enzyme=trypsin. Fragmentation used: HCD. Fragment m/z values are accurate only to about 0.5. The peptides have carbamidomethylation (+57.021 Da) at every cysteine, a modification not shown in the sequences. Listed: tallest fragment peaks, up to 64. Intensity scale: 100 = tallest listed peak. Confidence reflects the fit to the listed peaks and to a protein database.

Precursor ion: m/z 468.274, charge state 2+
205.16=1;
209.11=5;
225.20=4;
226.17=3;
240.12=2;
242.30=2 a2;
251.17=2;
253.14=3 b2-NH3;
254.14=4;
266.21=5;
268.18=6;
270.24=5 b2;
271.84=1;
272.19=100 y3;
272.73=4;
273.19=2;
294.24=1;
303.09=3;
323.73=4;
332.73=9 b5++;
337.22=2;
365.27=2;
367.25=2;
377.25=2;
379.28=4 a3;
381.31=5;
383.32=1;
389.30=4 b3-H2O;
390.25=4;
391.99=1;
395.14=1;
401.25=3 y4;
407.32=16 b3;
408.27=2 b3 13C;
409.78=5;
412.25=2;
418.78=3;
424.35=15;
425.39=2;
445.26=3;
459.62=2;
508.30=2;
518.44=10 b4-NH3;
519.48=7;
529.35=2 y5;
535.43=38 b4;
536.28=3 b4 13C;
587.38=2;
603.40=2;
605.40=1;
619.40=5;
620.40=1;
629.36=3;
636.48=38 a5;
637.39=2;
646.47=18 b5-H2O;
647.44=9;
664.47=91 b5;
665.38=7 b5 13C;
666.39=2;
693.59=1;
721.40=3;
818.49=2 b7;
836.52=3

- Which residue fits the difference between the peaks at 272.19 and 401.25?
  Gap 129.06: glutamate (E), residue mass 129.04.

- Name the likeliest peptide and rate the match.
  RLHKEPGV
Posterior probability: 99%
Could also be: n/a

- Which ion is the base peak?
  The signal at m/z 272.19 is annotated y3: the last 3 residues (PGV), charge 1+.

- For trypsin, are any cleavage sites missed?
  The chain stayed uncut after R1 and K4, which makes 2.